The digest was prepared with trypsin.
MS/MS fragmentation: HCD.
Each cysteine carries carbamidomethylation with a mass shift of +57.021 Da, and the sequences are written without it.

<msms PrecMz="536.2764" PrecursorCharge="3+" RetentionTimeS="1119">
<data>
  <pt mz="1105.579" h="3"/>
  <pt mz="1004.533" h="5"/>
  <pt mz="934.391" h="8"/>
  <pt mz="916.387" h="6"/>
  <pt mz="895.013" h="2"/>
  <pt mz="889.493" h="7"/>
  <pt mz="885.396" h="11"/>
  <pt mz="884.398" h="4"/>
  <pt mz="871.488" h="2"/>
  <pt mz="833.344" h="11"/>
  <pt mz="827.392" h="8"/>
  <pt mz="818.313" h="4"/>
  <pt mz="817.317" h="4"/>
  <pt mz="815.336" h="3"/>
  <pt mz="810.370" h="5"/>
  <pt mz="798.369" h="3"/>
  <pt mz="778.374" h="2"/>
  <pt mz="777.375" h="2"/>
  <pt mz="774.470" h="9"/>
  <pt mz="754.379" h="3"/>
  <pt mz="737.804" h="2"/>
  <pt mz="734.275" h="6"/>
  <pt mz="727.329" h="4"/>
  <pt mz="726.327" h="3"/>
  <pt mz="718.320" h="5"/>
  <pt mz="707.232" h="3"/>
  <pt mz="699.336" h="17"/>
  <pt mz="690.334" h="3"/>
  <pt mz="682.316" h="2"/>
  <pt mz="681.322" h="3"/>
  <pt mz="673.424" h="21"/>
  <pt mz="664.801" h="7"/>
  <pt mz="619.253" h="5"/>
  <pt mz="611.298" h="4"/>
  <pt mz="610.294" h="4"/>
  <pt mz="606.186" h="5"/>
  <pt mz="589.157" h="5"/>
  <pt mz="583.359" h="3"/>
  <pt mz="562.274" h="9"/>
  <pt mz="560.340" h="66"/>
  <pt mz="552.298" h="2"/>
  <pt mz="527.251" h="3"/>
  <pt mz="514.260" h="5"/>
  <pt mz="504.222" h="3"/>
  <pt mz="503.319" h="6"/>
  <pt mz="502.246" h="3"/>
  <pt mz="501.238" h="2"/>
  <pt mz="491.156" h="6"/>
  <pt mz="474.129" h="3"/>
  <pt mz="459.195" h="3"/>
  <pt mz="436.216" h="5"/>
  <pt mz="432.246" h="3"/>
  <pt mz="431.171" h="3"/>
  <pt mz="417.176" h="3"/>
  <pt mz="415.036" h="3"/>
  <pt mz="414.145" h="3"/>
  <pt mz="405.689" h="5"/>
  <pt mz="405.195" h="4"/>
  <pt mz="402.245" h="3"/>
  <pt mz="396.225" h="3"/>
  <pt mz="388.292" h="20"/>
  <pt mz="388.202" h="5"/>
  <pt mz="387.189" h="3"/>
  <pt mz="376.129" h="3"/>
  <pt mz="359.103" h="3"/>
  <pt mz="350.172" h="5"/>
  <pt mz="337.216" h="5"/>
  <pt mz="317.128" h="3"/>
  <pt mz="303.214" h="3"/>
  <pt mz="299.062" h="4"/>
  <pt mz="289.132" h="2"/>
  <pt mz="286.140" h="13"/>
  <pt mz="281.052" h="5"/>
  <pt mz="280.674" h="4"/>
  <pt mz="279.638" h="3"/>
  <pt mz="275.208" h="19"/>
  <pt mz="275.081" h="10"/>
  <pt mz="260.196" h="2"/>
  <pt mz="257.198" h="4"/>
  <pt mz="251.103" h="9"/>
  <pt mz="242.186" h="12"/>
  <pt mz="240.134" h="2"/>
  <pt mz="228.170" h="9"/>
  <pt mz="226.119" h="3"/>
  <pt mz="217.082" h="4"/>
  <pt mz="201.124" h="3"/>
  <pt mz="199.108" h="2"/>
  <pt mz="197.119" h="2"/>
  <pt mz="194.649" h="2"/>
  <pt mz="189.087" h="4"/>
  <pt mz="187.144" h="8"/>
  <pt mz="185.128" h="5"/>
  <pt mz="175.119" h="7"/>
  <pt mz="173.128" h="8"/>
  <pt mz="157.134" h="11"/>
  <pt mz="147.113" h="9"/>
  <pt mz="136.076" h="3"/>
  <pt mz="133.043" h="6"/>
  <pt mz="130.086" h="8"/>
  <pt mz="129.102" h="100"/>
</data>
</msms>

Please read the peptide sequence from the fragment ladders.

The precursor sits at m/z 536.2764 with charge 3+, so the neutral mass is 1605.807 Da.

y series, C-terminal end first, starting from the mass of water plus a proton (19.018):
y1 147.113: +128.095 = K
y2 275.208: +128.095 = K
y3 388.292: +113.084 = L/I
y4 503.319: +115.027 = D
y5 560.340: +57.021 = G
y6 673.424: +113.084 = L/I
y7 774.470: +101.046 = T
y8 889.493: +115.023 = D
y9 1004.533: +115.040 = D
y10 1105.579: +101.046 = T
Beyond the last y ion, up to the whole peptide (MH+): 501.24 = an unassigned stretch

Here is the b series, read from the N-terminus and starting from a proton (1.007):
b2 228.170: +227.163 = a gap consistent with K + V
b3 388.202: +160.032 = C(+57.02)
b4 502.246: +114.044 = N
b6 718.320: +216.074 = a gap consistent with D + T, or E + S
b7 833.344: +115.024 = D
b8 934.391: +101.047 = T

Sequence with mass gaps: {227.163}CNTDDTLGDLKK. Mass does not tell L from I, so L stands for either.

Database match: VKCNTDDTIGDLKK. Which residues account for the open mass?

227.163 Da is VK, whose residues add up to 227.163.
Peptide mass: 1605.803 Da (calculated).

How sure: 0.99
Explained peaks: 129.102 [y1-H2O]; 130.086 [y1-NH3]; 133.043 [imm(C(cam))]; 147.113 [y1]; 194.649 [y3^2+]; 228.170 [b2]; 257.198 [y2-H2O]; 275.208 [y2]; 280.674 [y5^2+]; 286.140 [int IGD]; 337.216 [y6^2+]; 376.129 [int CNT]; 387.189 [int DTIG]; 388.202 [b3]; 388.292 [y3]; 417.176 [b7^2+]; 491.156 [int CNTD]; 502.246 [b4]; 503.319 [y4]; 504.222 [int KCNT]; 560.340 [y5]; 673.424 [y6]; 681.322 [y12-H2O^2+]; 690.334 [y12^2+]; 718.320 [b6]; 754.379 [y13^2+]; 774.470 [y7]; 815.336 [b7-H2O]; 833.344 [b7]; 871.488 [y8-H2O]; 889.493 [y8]; 916.387 [b8-H2O]; 934.391 [b8]; 1004.533 [y9]; 1105.579 [y10]